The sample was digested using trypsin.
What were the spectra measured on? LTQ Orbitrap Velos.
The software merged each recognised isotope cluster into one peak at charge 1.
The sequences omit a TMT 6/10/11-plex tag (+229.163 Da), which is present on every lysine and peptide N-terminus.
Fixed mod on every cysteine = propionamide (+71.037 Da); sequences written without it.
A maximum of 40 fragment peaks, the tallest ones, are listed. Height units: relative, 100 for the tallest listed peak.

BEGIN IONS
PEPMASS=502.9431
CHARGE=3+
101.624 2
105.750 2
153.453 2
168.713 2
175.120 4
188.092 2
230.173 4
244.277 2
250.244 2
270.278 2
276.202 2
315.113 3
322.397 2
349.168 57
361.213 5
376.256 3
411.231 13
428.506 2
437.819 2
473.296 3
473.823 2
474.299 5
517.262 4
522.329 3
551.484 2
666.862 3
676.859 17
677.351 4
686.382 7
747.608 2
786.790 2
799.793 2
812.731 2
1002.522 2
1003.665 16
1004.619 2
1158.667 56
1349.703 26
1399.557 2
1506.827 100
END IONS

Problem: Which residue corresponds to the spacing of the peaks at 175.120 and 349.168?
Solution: Gap 174.048: cysteine (C) with propionamide, residue mass 174.046.

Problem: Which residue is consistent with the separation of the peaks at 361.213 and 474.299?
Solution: Subtraction gives 113.086, which matches the residue mass of leucine or isoleucine (L/I) (113.084).

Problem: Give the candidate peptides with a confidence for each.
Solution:
1. MLPDKDCR, 99%

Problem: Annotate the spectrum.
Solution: 175.12: y1 +R; 349.17: y2 +C; 411.23: y4++ +KD; 361.21: b1 +M; 474.30: b2 +L; 686.38: b4 +PD; 522.33: b5++ +K; 1158.67: b6 +D; 666.86: b7++ +C; 1506.83: p; 473.30: int. DK; 230.17: whole tag